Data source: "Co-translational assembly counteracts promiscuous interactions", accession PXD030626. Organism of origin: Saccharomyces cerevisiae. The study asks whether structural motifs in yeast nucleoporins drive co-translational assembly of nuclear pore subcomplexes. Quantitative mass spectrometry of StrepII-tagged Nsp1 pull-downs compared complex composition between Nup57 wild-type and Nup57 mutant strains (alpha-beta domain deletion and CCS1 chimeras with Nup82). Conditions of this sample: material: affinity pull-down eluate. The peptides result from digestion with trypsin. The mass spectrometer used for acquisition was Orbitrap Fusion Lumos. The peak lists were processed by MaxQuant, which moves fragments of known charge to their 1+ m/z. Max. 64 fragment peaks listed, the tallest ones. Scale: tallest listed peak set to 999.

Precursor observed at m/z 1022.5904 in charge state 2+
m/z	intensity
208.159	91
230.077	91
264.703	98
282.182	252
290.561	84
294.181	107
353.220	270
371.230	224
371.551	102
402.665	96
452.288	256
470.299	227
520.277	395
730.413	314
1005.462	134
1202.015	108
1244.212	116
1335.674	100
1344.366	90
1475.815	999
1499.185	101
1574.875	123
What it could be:
1. VSLVAVPLAYSTLPIPEFK: high
PTMs: none
Formula: C99H158N20O26
Calculated monoisotopic mass: 2043.1656 Da
Share of listed intensity explained: 66%
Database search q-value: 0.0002
Protein match: Pre-mRNA-splicing factor CEF1 (CEF1, Q03654)
Organism: Saccharomyces cerevisiae
Order not fixed by the main ion series: V1-A5, P7-L13, P14-I15, P16-E17, F18-K19
Ions assigned: b3-H2O = 282.18, y2 = 294.18, int SLVA = 371.23, b5-H2O = 452.29, b5 = 470.30, y4 = 520.28, y6 = 730.41, y13 = 1475.82, y14 = 1574.88